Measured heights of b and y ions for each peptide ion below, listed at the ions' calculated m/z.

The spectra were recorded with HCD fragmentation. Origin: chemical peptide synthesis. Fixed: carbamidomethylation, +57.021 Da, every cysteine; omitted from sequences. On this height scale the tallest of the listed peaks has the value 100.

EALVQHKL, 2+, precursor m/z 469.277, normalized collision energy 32
808.504; 9 (y7) / 806.452; 14 (b7) / 737.467; 55 (y6) / 624.383; 98 (y5) / 525.314; 61 (y4) / 413.239; 3 (b4) /
404.756; 22 (y7 2+) / 403.730; 21 (b7 2+) / 397.256; 100 (y3) / 369.237; 46 (y6 2+) / 314.171; 25 (b3) / 312.695; 31 (y5 2+) /
263.161; 3 (y4 2+) / 260.197; 55 (y2) / 201.087; 73 (b2) / 132.102; 14 (y1)

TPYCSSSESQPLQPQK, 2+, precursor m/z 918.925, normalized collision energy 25
1690.738; 1 (b15) / 1638.743; 7 (y14) / 1475.679; 13 (y13) / 1465.626; 43 (b13) / 1337.568; 10 (b12) / 1315.649; 19 (y12) /
1228.617; 12 (y11) / 1141.585; 11 (y10) / 1127.431; 28 (b10) / 1054.553; 6 (y9) / 999.372; 4 (b9) / 925.510; 15 (y8) /
912.340; 9 (b8) / 868.401; 23 (y15 2+) / 838.478; 6 (y7) / 819.875; 16 (y14 2+) / 783.298; 3 (b7) / 738.343; 2 (y13 2+) /
710.420; 55 (y6) / 696.266; 4 (b6) / 613.367; 1 (y5) / 609.234; 6 (b5) / 522.202; 10 (b4) / 500.283; 8 (y4) /
372.224; 100 (y3) / 362.171; 10 (b3) / 275.171; 1 (y2) / 199.108; 6 (b2) / 147.113; 3 (y1)

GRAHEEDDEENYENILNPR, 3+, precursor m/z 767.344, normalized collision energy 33
1445.556; 2 (b12) / 1282.493; 25 (b11) / 1261.617; 4 (y10) / 1168.450; 23 (b10) / 1132.575; 18 (y9) / 1039.408; 22 (b9) /
1018.532; 34 (y8) / 957.909; 3 (b16 2+) / 910.365; 35 (b8) / 901.367; 10 (b15 2+) / 855.468; 84 (y7) / 844.825; 20 (b14 2+) /
795.338; 20 (b7) / 787.803; 19 (b13 2+) / 726.426; 100 (y6) / 723.282; 27 (b12 2+) / 680.311; 14 (b6) / 641.750; 68 (b11 2+) /
612.383; 30 (y5) / 584.729; 49 (b10 2+) / 551.268; 16 (b5) / 520.207; 48 (b9 2+) / 499.299; 82 (y4) / 455.686; 71 (b8 2+) /
422.226; 28 (b4) / 398.173; 16 (b7 2+) / 386.215; 48 (y3) / 340.659; 11 (b6 2+) / 285.167; 3 (b3) / 276.138; 4 (b5 2+) /
272.172; 62 (y2) / 214.130; 4 (b2) / 175.119; 12 (y1)

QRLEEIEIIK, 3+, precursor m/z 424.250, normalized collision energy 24
1011.547; 5 (b8) / 986.577; 1 (y8) / 898.463; 7 (b7) / 873.493; 1 (y7) / 769.420; 11 (b6) / 744.450; 22 (y6) /
656.336; 79 (b5) / 615.408; 41 (y5) / 571.843; 9 (y9 2+) / 562.819; 3 (b9 2+) / 527.294; 23 (b4) / 502.324; 100 (y4) /
449.735; 4 (b7 2+) / 398.251; 5 (b3) / 385.214; 1 (b6 2+) / 373.281; 33 (y3) / 328.672; 18 (b5 2+) / 308.207; 12 (y5 2+) /
285.167; 8 (b2) / 264.150; 9 (b4 2+) / 260.197; 31 (y2) / 147.113; 38 (y1)

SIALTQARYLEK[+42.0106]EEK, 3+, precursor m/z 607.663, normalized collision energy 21
810.933; 100 (y13 2+) / 775.415; 15 (y12 2+) / 718.873; 16 (y11 2+) / 668.349; 3 (y10 2+) / 604.320; 2 (y9 2+) / 385.245; 2 (b4) /
272.160; 6 (b3) / 201.123; 17 (b2)

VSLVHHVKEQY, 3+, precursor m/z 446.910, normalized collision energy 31
1039.532; 1 (y8) / 940.464; 8 (y7) / 803.405; 18 (y6) / 673.378; 10 (b6) / 666.346; 8 (y5) / 620.328; 51 (y10 2+) /
576.812; 12 (y9 2+) / 567.277; 10 (y4) / 520.270; 11 (y8 2+) / 470.735; 29 (y7 2+) / 439.182; 1 (y3) / 402.206; 7 (y6 2+) /
310.140; 6 (y2) / 300.192; 2 (b3) / 187.108; 9 (b2) / 182.081; 100 (y1)

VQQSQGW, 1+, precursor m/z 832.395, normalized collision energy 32
628.305; 10 (b6) / 605.268; 14 (y5) / 477.209; 15 (y4) / 443.225; 25 (b4) / 390.177; 18 (y3) / 356.193; 45 (b3) /
262.119; 21 (y2) / 228.134; 100 (b2) / 205.097; 23 (y1)